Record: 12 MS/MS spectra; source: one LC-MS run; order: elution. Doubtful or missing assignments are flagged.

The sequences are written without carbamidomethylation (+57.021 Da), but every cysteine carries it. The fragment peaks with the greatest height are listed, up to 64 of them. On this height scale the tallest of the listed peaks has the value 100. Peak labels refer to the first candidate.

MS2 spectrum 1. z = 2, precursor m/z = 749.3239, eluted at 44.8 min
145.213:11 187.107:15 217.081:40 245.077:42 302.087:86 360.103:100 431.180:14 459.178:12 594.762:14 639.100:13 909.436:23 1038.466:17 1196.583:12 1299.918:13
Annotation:
y9+: 909.436
y10+: 1038.466
b2+: 245.077
b3+: 360.103
b4+: 459.178
y2-NH3+: 187.107
a2+: 217.081
a4+: 431.180
Potential peptides:
1) DEDVETEGM[+15.9949]GLTGK with an M+1 precursor	high, 85%
Mods: oxidation on M9

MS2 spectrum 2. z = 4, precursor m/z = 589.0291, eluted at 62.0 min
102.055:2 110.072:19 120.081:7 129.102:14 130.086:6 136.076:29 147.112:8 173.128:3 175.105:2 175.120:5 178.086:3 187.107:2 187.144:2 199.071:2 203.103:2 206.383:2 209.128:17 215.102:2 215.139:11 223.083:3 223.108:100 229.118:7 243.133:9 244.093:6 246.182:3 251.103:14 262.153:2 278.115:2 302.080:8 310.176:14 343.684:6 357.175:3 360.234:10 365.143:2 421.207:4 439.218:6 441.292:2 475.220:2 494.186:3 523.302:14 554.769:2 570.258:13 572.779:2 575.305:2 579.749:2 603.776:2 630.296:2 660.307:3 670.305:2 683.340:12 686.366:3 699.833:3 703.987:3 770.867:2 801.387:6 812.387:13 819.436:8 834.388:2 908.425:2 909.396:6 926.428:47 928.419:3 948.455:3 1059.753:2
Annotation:
y1+: 175.120
y3+: 360.234
y4+: 523.302
y4++: 262.153
y4+++: 175.105
y5+: 686.366
y5++: 343.684
y6+: 801.387
y10+++: 421.207
y11++: 699.833
y17+++: 670.305
y18+++: 703.987
b2+: 243.133
b11++: 603.776
a2+: 215.139
precursor-CH4SO++++: 572.779
imm E: 102.055
imm H: 110.072
imm Y: 136.076
Potential peptides:
1) IETGHSDTIHDVVM[+15.9949]DYYGKR with an M+1 precursor	very high, 99%
Mods: oxidation on M14 | Protein match: Protein transport protein SEC13 homolog A (SEC13A, Q9SRI1) | Location: 6-25

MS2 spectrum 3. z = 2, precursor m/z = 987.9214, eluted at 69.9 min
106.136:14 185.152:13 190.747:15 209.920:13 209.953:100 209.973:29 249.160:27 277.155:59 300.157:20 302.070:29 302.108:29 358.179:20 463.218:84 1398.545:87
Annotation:
y12+: 1398.545
b2+: 277.155
b4+: 463.218
a2+: 249.160
LAD internal: 300.157
Potential peptides:
1) YLADLPDGEICCGM[+15.9949]DTK with an M+1 precursor	low, 60%

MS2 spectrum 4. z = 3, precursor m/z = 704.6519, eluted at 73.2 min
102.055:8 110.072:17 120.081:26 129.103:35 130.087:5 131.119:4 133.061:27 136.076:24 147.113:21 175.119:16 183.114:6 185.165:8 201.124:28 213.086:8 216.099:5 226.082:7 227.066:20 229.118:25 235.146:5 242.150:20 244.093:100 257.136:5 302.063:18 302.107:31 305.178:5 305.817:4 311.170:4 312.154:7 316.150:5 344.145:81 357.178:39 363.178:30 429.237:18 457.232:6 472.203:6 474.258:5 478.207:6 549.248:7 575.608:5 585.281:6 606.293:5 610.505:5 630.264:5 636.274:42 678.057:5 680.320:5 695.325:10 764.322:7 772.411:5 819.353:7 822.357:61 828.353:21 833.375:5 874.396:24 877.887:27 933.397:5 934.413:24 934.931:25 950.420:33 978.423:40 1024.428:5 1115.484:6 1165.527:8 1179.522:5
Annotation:
y1+: 147.113
y9+: 978.423
y10+: 1115.484
y14++: 828.353
y15++: 877.887
b2+: 244.093
b3+: 357.178
b5+: 585.281
y1-H2O+: 129.103
y1-NH3+: 130.087
y14-H2O++: 819.353
b2-H2O+: 226.082
b2-NH3+: 227.066
a2+: 216.099
TYFH internal: 549.248
imm E: 102.055
imm H: 110.072
imm F: 120.081
imm Y: 136.076
Potential peptides:
1) DQLVETYFHPDNMSSAEK with an M+1 precursor	high, 90%
Mods: none

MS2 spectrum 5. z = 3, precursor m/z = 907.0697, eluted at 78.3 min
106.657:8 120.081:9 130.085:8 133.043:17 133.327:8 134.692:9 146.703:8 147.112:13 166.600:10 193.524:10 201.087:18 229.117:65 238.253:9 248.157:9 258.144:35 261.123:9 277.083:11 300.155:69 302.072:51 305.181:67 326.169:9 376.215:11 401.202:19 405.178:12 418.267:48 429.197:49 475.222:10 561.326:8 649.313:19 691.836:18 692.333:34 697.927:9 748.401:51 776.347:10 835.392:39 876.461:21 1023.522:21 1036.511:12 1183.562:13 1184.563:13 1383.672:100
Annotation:
y1+: 147.112
y2+: 248.157
y3+: 305.181
y4+: 418.267
y7+: 748.401
y8+: 876.461
y9+: 1023.522
y10+: 1183.562
b3+: 258.144
b4+: 405.178
b7+: 776.347
y1-NH3+: 130.085
imm F: 120.081
imm C(cam): 133.043
y10+ 13C: 1184.563
Potential peptides:
1) SGIM[+15.9949]EIEREDNDECFQGCIIGTK with an M+2 precursor	high, 95%
Mods: oxidation on M4

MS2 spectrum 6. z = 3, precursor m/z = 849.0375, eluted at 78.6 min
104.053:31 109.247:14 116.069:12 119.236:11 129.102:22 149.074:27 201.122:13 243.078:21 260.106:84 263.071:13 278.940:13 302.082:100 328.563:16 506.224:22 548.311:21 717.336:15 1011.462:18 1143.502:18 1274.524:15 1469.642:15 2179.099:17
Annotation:
y9+: 1011.462
y9++: 506.224
y13+: 1469.642
b2+: 260.106
y1-H2O+: 129.102
b2-NH3+: 243.078
imm M: 104.053
Potential peptides:
1) MQPDKDNFVDLDDPM[+15.9949]DMSSSLK with an M+1 precursor	very low, 30%
2) MQPDKDNFVDLDDPMDM[+15.9949]SSSLK with an M+1 precursor	very low, 25%

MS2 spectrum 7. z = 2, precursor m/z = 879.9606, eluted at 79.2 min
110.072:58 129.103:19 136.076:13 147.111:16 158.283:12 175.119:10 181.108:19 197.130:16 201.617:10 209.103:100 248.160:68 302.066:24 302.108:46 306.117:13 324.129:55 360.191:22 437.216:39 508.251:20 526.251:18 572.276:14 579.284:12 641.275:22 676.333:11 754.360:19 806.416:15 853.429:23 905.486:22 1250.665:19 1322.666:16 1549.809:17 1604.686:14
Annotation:
y1+: 147.111
y2+: 248.160
y4+: 526.251
y5+: 641.275
y6+: 754.360
y7+: 853.429
y11+: 1250.665
y14+: 1549.809
b2+: 209.103
b3+: 324.129
b4+: 437.216
b5+: 508.251
b6+: 579.284
b8+: 806.416
b9+: 905.486
y1-H2O+: 129.103
b3-H2O+: 306.117
a2+: 181.108
imm H: 110.072
imm Y: 136.076
Potential peptides:
1) HADIAANLVVIDYDTK with an M+1 precursor	very high, 99%
Mods: none

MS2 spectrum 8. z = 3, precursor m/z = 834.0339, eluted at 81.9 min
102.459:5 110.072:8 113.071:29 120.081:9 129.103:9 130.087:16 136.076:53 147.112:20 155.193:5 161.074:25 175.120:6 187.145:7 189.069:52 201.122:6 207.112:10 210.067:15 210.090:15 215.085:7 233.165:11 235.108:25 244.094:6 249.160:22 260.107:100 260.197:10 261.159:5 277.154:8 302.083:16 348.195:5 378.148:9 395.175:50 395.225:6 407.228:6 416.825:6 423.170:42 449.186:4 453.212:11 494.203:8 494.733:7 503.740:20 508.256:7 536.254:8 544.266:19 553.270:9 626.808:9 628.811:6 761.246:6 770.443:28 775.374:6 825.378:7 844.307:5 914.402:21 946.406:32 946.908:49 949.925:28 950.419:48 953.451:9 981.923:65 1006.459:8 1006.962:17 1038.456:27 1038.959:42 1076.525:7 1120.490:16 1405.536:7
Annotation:
y1+: 147.112
y2+: 260.197
y3+: 407.228
y7+: 914.402
y16++: 946.406
y17++: 981.923
y18++: 1038.456
b2+: 189.069
b3+: 260.107
b4+: 423.170
b5+: 536.254
y1-H2O+: 129.103
y1-NH3+: 130.087
y17-CH4SO++: 949.925
y18-CH4SO++: 1006.459
a2+: 161.074
a4+: 395.175
a5+: 508.256
AY-CO internal: 207.112
AY internal: 235.108
GGE internal: 244.094
YI-CO internal: 249.160
YI internal: 277.154
imm F: 120.081
imm Y: 136.076
y16++ 13C: 946.908
y17-CH4SO++ 13C: 950.419
y18-CH4SO++ 13C: 1006.962
y18++ 13C: 1038.959
Potential peptides:
1) GMAYIAGGEYDDARNDFNMM[+15.9949]IK with an M+2 precursor	low, 55%
2) GMAYIAGGEYDDARNDFNM[+15.9949]MIK with an M+2 precursor	very low, 30%

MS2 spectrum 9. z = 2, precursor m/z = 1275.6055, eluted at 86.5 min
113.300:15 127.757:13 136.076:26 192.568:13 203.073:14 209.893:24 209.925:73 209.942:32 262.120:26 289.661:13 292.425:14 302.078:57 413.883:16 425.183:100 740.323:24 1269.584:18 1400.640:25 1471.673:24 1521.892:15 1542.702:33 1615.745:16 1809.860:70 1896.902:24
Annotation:
y10+: 1269.584
y11+: 1400.640
y12+: 1471.673
y13+: 1542.702
y16+: 1809.860
y17+: 1896.902
b2+: 262.120
b3+: 425.183
b6+: 740.323
imm Y: 136.076
Potential peptides:
1) NFYVESPAVAAMTDTEVEEYRK with an M+1 precursor	high, 90%
Mods: none | Protein match: DEAD-box ATP-dependent RNA helicase 20 (RH20, Q9C718) | Location: 62-83

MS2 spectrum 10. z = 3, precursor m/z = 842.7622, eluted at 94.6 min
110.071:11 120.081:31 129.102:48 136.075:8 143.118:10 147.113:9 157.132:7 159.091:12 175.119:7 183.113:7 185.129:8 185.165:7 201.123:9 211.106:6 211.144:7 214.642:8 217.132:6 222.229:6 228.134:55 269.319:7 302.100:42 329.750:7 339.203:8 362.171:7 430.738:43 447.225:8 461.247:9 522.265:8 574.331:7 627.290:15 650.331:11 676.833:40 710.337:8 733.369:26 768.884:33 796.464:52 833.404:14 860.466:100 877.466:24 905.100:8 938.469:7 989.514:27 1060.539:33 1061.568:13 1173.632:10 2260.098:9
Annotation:
y1+: 175.119
y4+: 522.265
y5+: 650.331
y7+: 860.466
y7++: 430.738
y8+: 989.514
y9+: 1060.539
y10+: 1173.632
b8+: 938.469
b10++: 627.290
b11++: 676.833
b12++: 733.369
b13++: 768.884
b14++: 833.404
y7-CH4SO+: 796.464
b3-H2O+: 339.203
LA-CO internal: 157.132
TV-H2O internal: 183.113
LA internal: 185.129
TV internal: 201.123
PI internal: 211.144
imm H: 110.071
imm W: 159.091
Potential peptides:
1) LKDDLDHTWEVLAEPIQTVM[+15.9949]R with an M+1 precursor	high, 90%
Mods: oxidation on M20

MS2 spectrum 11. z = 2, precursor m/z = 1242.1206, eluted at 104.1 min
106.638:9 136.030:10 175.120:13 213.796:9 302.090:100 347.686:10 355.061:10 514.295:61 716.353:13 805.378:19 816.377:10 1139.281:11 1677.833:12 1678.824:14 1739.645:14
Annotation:
y1+: 175.120
y4+: 514.295
y6+: 716.353
y14+: 1677.833
b7+: 805.378
y14+ 13C: 1678.824
Potential peptides:
1) LMSETKDPFLNVIYDSDPLER with an M+1 precursor	low, 60%

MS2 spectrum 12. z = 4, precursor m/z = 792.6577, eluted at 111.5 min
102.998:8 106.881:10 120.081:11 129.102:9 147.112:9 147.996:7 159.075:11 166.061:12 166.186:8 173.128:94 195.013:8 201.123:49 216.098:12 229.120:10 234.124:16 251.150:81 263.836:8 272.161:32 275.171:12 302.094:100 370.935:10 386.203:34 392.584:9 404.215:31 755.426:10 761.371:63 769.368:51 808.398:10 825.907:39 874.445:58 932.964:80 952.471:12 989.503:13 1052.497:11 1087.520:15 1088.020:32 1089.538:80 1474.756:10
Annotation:
y1+: 147.112
y2+: 275.171
y3+: 404.215
y6+: 761.371
y7+: 874.445
y9+: 1089.538
b2+: 251.150
b13++: 769.368
b14++: 825.907
b16++: 932.964
b17++: 989.503
y1-H2O+: 129.102
y3-H2O+: 386.203
DL-CO internal: 201.123
SQ internal: 216.098
DL internal: 229.120
Potential peptides:
1) LHPVKDM[+15.9949]NIQDTEIVDLVSQIEEVEQK with an M+2 precursor	high, 90%
Mods: oxidation on M7

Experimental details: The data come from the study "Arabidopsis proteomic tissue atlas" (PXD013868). The analysed material came from Arabidopsis thaliana. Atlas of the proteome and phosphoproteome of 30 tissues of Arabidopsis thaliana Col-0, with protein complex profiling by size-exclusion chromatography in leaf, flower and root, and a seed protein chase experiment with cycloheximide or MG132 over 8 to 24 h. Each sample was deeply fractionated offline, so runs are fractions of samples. Sample conditions: strain: Columbia-0; genotype: wild type. The proteins were cleaved with trypsin. Precursors were fragmented using HCD; instrument: Q Exactive HF.